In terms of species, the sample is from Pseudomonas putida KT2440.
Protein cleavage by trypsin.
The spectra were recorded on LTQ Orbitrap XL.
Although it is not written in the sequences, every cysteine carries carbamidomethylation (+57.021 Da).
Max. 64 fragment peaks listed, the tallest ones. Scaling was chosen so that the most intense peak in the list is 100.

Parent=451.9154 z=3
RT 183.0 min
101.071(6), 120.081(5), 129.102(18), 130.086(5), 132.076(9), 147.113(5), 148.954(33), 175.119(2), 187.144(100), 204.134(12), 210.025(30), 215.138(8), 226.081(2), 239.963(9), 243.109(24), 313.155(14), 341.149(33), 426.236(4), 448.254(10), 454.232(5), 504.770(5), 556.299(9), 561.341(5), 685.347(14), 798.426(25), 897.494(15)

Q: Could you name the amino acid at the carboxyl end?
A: Arginine (R)

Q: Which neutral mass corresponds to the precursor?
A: M = (m/z − 1.00728) × 3 = 1352.724 Da.

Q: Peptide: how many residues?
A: 11 amino acid residues.

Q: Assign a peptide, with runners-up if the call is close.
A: TLNQVIEHLMR
Match probability: 0.99

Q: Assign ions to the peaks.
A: 175.119 (y1); 685.347 (y5); 897.494 (y7); 215.138 (b2); 556.299 (b5); 798.426 (b7); 504.770 (y8-NH3^2); 187.144 (a2); 243.109 (NQ internal); 101.071 (imm(Q))

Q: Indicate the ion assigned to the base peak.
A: The ion at m/z 187.144 is a2, corresponding to the first 2 residues (TL), charge 1+, minus CO.

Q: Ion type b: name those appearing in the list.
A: b2, b5 and b7.

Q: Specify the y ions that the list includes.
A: y1, y5 and y7.